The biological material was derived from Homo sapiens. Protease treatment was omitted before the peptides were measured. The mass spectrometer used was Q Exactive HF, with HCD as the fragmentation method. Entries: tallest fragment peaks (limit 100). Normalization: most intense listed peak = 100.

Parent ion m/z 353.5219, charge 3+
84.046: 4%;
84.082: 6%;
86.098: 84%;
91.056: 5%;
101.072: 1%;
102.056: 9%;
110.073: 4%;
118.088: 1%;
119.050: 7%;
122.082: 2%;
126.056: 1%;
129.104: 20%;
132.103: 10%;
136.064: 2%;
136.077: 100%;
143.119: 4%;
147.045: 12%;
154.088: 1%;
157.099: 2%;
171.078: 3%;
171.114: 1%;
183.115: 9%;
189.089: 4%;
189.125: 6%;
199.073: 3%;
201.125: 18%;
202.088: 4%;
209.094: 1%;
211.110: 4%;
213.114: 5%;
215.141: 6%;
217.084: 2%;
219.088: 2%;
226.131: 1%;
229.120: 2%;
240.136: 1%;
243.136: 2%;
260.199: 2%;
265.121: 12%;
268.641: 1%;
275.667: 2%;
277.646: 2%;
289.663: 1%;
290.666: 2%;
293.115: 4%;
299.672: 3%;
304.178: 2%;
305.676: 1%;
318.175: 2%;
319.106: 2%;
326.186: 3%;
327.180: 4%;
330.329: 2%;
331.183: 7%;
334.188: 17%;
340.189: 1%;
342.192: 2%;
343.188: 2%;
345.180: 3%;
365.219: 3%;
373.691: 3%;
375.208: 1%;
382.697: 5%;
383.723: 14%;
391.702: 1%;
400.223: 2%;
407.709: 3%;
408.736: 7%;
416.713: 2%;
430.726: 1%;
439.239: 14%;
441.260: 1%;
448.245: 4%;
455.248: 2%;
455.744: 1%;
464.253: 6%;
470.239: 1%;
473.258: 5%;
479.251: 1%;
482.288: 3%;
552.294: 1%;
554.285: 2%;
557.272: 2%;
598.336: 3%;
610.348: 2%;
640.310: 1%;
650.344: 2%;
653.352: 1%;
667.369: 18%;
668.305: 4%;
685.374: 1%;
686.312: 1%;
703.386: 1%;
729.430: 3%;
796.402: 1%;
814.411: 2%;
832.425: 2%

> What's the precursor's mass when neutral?
1057.544 Da = 3 × (m/z − 1.00728).

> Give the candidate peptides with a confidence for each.
- YEVGQRHGL, probability 99%

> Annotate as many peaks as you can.
84.046 imm E-H2O; 86.098 imm L/I; 101.072 imm Q; 102.056 imm E; 110.073 imm H; 129.104 int VG-CO; 132.103 y1; 136.077 imm Y; 157.099 int VG; 171.114 y2-H2O; 189.125 y2; 201.125 int EV-CO; 211.110 int EV-H2O; 229.120 int EV; 265.121 a2; 293.115 b2; 305.676 y5 2+; 326.186 y3; 334.188 y6 2+; 342.192 int GQR; 375.208 y7-NH3 2+; 383.723 y7 2+; 439.239 y8-H2O 2+; 441.260 int VGQR; 448.245 y8 2+; 479.251 int GQRH; 482.288 y4; 610.348 y5; 650.344 y6-NH3; 667.369 y6

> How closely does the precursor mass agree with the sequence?
From the calculated m/z, 353.5174, an error of +12.6 ppm follows.

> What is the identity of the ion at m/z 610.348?
m/z: 610.348 | Ion: y5 | Description: the last 5 residues (QRHGL), charge 1+